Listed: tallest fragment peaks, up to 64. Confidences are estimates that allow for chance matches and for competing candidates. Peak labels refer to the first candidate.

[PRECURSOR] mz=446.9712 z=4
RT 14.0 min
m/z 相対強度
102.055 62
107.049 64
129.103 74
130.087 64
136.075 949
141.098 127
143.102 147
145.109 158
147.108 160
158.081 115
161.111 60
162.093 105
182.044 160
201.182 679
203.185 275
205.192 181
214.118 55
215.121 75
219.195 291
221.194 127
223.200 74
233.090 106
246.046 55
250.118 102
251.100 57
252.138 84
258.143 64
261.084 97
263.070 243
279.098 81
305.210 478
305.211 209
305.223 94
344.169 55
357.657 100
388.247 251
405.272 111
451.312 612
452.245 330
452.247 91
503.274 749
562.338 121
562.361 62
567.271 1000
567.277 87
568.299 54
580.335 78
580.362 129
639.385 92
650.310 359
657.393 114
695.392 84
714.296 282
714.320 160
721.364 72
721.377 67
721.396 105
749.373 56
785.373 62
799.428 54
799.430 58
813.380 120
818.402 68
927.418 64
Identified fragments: 451.312 [y1] | 580.362 [y2] | 695.392 [y3] | 452.247 [b1] | 567.277 [b2] | 714.320 [b3] | 813.380 [b4] | 927.418 [b5] | 562.361 [y2-18] | 503.274 [b2-64] | 650.310 [b3-64] | 749.373 [b4-64] | 102.055 [immonium E] | 136.075 [immonium Y] | 305.211 [intact tag]
Top hit: [iTRAQ8plex]-M[Oxidation]DM[Oxidation]VNYDEK[iTRAQ8plex] (0.99)
Theoretical neutral mass: 1783.8582 Da
Error: -1.4 ppm
Intensity explained: 34%
Bond coverage: 8 of 8
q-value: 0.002
Protein's organism: Thermococcus eurythermalis
Residues whose order the peaks leave open: none

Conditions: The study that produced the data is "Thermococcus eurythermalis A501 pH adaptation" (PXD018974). Organism(s): Thermococcus eurythermalis. Experimental condition: strain: A501; material: cells; medium: Thermococcales rich medium; time: mid-exponential phase; mixed conditions: pH 4, pH 7 (control), pH 9; genome: CP008887-CP008888. Cleaved with trypsin. Mass spectrometer: TripleTOF 5600.